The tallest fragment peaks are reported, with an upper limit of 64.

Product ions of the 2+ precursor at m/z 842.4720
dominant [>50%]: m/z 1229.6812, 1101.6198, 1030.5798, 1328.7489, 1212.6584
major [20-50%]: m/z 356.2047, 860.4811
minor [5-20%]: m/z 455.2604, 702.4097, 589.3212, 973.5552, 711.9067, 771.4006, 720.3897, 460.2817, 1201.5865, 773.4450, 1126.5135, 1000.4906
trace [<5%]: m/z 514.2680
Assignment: LNQVQAGLSALEEALK [0.99]
Theoretical neutral mass: 1682.9203 Da | Share of listed intensity explained: 83% | Bonds covered: 10 of 15 | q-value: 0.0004 | Neutral mass: 1682.929 Da
Annotated peaks: b4 at 455.2604 | y4 at 460.2817 | y5 at 589.3212 | y6 at 702.4097 | y14-NH3^2 at 720.3897 | y7 at 773.4450 | y8 at 860.4811 | y9 at 973.5552 | y10 at 1030.5798 | y11 at 1101.6198 | y12-NH3 at 1212.6584 | y12 at 1229.6812 | y13 at 1328.7489

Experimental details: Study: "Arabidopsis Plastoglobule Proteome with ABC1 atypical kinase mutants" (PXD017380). Material from Arabidopsis thaliana was analysed. The sample: strain: Col-0; time: 2.5 weeks growth; medium: soil, 16 hour photoperiod. Proteins were subjected to digestion with trypsin. Acquisition was done on Q Exactive.